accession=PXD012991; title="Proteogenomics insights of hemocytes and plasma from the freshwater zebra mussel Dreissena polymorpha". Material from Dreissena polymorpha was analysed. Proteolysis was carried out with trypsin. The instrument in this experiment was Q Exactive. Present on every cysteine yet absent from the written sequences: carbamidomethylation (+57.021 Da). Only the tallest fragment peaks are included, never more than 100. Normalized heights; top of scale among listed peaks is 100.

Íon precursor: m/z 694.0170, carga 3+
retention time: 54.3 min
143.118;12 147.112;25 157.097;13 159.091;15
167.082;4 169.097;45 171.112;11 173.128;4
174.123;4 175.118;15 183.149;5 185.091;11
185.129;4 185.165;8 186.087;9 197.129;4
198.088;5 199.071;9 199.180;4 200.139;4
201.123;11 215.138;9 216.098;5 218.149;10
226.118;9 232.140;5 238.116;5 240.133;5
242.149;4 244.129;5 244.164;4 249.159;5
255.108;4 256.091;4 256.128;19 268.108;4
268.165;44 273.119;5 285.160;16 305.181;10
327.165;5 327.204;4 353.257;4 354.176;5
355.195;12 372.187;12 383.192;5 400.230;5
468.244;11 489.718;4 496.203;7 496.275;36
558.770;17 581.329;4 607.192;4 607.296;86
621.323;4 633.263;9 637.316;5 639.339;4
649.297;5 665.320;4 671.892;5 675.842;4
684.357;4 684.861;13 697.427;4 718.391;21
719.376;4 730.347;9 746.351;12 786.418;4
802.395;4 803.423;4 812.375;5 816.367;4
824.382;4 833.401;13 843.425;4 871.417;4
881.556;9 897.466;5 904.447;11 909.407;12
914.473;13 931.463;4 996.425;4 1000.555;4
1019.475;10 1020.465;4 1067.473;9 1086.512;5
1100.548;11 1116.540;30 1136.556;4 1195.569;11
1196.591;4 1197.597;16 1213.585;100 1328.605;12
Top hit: VGQSPAVLDPPDADHLYSAK
Probability: 99%
Modifications: none
Monoisotopic mass: 2079.0273 Da
Matched intensity: 65%
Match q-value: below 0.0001
Source protein: DBC1/CARP1 catalytically inactive NUDIX hydrolase domain-containing protein (DPMN_025438, A0A9D4RBN5)
Protein's organism: Dreissena polymorpha
Order not shown by the fragments: V1-G2, P5-V7
Fragment matches: 143.118 [internal AV-CO] | 147.112 [y1] | 157.097 [b2] | 167.082 [internal SP-H2O] | 169.097 [internal PA] | 171.112 [internal AV] | 185.091 [internal SP] | 186.087 [internal GQ] | 198.088 [internal QS-H2O] | 200.139 [y2-H2O] | 201.123 [y2-NH3] | 216.098 [internal QS] | 218.149 [y2] | 238.116 [internal SPA-H2O] | 255.108 [internal GQS-H2O] | 256.128 [internal SPA] | 268.165 [internal PAV] | 273.119 [internal GQS] | 285.160 [b3] | 305.181 [y3] | 354.176 [b4-H2O] | 355.195 [internal SPAV] | 372.187 [b4] | 468.244 [y4] | 496.203 [internal PPDAD] | 496.275 [internal PAVLD] | 558.770 [y10++] | 581.329 [y5] | 607.296 [y11++] | 633.263 [internal PPDADH] | 639.339 [b7] | 718.391 [y6] | 833.401 [y7] | 904.447 [y8] | 1019.475 [y9] | 1116.540 [y10] | 1195.569 [y11-H2O] | 1213.585 [y11] | 1328.605 [y12]